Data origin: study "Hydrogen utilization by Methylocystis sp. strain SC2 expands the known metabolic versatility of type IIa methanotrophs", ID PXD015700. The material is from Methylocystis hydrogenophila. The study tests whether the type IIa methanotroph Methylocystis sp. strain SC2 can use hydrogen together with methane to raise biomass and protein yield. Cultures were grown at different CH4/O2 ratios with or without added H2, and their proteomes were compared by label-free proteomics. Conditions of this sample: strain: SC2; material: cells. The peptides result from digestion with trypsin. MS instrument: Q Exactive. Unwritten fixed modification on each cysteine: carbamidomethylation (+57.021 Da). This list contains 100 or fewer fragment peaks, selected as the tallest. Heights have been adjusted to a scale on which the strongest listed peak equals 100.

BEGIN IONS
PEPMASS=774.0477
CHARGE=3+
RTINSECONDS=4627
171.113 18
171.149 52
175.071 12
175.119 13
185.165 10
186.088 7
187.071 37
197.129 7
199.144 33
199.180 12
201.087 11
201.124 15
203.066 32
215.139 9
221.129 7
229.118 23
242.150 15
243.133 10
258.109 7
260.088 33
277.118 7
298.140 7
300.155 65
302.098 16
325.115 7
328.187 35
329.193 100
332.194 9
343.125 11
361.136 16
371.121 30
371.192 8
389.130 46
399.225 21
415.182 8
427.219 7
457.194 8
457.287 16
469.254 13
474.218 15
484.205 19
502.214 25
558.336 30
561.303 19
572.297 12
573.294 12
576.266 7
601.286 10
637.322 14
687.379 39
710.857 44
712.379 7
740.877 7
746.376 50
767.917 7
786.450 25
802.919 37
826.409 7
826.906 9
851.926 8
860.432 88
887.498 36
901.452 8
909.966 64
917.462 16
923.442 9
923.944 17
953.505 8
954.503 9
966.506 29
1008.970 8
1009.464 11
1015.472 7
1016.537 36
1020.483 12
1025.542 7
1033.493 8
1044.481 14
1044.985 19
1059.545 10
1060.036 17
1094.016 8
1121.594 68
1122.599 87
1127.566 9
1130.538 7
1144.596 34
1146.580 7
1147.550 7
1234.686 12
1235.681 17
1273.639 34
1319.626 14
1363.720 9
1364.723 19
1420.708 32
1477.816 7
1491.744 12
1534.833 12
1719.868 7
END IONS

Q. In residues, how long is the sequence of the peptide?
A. Residues: 21.

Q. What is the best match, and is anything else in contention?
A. SDGELVDLAFEQETVETKPGR, probability 99%

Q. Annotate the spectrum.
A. 175.071 (a2), 175.119 (y1), 187.071 (GE internal), 201.124 (TV internal), 203.066 (b2), 215.139 (EL-CO internal), 229.118 (DL internal), 243.133 (EL internal), 258.109 (EQ internal), 260.088 (b3), 277.118 (FE internal), 300.155 (GEL internal), 302.098 (DGE internal), 328.187 (LVD internal), 329.193 (y3), 361.136 (a4), 371.121 (b4-H2O), 389.130 (b4), 399.225 (GELV internal), 415.182 (DGEL internal), 457.287 (y4), 474.218 (a5), 484.205 (b5-H2O), 502.214 (b5), 558.336 (y5), 601.286 (b6), 637.322 (y11^2), 687.379 (y6), 710.857 (y12^2), 746.376 (y13^2), 786.450 (y7), 802.919 (y14^2), 851.926 (y15-NH3^2), 860.432 (y15^2), 887.498 (y8), 901.452 (y16-NH3^2), 909.966 (y16^2), 966.506 (y17^2), 1016.537 (y9), 1059.545 (y19^2), 1127.566 (y10-NH3), 1144.596 (y10), 1273.639 (y11), 1420.708 (y12), 1491.744 (y13), 1719.868 (y15)

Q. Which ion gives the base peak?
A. The peak at m/z 329.193 is assigned to y3, which represents the last 3 residues (PGR), charge 1+.